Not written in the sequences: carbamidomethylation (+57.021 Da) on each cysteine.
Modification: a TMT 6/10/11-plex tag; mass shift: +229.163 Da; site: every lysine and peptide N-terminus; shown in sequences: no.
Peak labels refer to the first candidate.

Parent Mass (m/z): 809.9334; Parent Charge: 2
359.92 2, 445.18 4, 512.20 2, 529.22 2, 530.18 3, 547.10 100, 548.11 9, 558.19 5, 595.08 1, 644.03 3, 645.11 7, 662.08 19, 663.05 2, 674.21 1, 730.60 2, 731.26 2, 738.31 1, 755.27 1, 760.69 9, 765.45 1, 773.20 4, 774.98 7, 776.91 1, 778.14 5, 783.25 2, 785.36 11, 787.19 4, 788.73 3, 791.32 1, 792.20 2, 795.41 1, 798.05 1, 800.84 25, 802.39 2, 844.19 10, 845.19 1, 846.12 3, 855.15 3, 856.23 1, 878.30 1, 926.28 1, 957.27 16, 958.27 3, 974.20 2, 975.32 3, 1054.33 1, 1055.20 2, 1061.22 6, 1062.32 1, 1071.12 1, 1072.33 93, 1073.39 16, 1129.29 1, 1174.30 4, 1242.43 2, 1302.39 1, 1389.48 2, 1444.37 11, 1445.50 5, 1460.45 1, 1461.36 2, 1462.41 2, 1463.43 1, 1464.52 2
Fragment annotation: 445.18 = b2, 530.18 = a3, 547.10 = y5, 548.11 = y5 13C, 558.19 = b3, 644.03 = y6-H2O, 645.11 = b4, 662.08 = y6, 663.05 = y6 13C, 773.20 = b5, 800.84 = precursor-H2O(2+), 844.19 = b6, 845.19 = b6 13C, 846.12 = y8, 957.27 = b7, 958.27 = b7 13C, 1061.22 = y10, 1062.32 = y10 13C, 1072.33 = b8, 1073.39 = b8 13C, 1174.30 = y11, 1242.43 = b10, 1444.37 = b12, 1445.50 = b12 13C
Sequences that fit: {"SQLSQALN(+0.98)GLSDR": 0.99}
Modifications: deamidation on N8 | Formula: C64[13C]4H116N19[15N]O25 | Calculated monoisotopic mass: 1617.8525 Da | Intensity explained: 79% | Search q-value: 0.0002 | Protein match: E3 ubiquitin-protein ligase TRIM9 (Trim9, Q8C7M3) | Taxon: Mus musculus | Observed mass: 1617.852 Da | Order not fixed by the main ion series: S1-Q2, G9-L10, S11-D12

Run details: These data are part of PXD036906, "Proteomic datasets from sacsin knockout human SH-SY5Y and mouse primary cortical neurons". Source species: Mus musculus. The protease used was trypsin. Precursor fragmentation: CID. Fragment masses are of low resolution, good to about 0.5 m/z.